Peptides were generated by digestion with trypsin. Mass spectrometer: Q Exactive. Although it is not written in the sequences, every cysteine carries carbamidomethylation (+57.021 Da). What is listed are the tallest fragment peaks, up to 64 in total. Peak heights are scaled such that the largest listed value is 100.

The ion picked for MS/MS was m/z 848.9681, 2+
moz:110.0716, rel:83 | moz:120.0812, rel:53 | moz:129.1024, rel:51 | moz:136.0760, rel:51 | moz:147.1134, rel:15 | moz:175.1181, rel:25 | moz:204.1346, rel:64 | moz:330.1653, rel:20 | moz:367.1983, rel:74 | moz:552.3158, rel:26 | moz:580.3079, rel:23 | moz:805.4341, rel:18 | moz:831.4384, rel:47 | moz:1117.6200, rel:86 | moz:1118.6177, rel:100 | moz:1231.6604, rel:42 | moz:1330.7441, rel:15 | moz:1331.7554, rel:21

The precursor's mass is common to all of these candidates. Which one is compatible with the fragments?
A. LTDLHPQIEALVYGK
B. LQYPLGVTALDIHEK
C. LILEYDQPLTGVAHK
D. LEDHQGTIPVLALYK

A, peptide LTDLHPQIEALVYGK. Matched ions (b and y): 9 for A, 1 for B, 1 for C and 1 for D.

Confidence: almost certain
Fragment matches: y1 147.1134 | y2 204.1346 | y3 367.1983 | y10 1117.6200 | b3 330.1653 | b5 580.3079 | b7 805.4341 | b11 1231.6604 | b12 1330.7441 | y1-H2O 129.1024 | a5 552.3158 | immonium H 110.0716 | immonium Y 136.0760 | y10 isotope 1118.6177 | b12 isotope 1331.7554